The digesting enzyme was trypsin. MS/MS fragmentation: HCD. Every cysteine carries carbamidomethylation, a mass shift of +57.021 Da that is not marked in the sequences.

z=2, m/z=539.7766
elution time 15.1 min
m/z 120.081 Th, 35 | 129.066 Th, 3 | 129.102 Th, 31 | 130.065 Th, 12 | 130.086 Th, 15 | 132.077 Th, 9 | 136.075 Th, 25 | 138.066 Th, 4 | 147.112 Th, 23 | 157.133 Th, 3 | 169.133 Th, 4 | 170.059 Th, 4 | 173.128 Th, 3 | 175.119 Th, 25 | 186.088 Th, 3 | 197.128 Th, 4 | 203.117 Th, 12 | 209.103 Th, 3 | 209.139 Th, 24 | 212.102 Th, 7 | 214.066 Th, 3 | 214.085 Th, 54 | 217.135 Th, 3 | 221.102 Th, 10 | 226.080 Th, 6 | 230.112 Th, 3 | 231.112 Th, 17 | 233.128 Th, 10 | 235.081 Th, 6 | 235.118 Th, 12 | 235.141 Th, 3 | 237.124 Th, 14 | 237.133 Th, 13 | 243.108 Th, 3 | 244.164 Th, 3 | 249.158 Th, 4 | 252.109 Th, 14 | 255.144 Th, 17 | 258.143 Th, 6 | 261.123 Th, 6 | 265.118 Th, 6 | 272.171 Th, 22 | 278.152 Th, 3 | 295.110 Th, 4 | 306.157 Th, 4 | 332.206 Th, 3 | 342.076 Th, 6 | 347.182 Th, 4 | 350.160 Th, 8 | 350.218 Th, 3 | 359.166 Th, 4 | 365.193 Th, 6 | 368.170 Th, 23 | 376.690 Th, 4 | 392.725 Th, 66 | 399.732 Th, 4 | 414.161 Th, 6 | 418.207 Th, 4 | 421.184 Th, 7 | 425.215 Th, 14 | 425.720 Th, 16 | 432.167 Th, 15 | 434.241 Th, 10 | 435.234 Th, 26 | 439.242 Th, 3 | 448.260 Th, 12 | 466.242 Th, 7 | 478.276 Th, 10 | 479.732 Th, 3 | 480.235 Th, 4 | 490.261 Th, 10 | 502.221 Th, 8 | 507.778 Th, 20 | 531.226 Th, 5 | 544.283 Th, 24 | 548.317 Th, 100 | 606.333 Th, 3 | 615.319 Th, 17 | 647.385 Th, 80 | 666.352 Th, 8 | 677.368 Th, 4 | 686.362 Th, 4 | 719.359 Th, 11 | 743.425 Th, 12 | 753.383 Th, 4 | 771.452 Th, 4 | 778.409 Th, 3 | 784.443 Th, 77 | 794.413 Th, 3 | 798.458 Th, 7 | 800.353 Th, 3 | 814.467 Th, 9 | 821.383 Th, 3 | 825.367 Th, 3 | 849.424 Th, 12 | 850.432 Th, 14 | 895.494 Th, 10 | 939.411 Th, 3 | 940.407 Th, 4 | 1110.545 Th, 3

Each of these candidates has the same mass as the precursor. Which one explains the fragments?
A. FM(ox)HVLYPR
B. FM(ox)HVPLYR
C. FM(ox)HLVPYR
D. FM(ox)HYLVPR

A fits best. Totals of matched b and y ions: 10 for A, 8 for B, 8 for C and 8 for D.

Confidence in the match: almost certain
Peak identities: 120.081 = immonium F, 136.075 = immonium Y, 175.119 = y1, 209.139 = internal HV-CO, 231.112 = b2-CH4SO, 233.128 = internal YP-CO, 237.133 = internal HV, 255.144 = y2-NH3, 261.123 = internal YP, 272.171 = y2, 295.110 = b2, 350.218 = internal HVL, 368.170 = b3-CH4SO, 392.725 = y6++, 414.161 = b3-H2O, 418.207 = y3-NH3, 432.167 = b3, 434.241 = y7-CH4SO++, 435.234 = y3, 466.242 = y7++, 507.778 = prec-CH4SO++, 548.317 = y4, 647.385 = y5, 784.443 = y6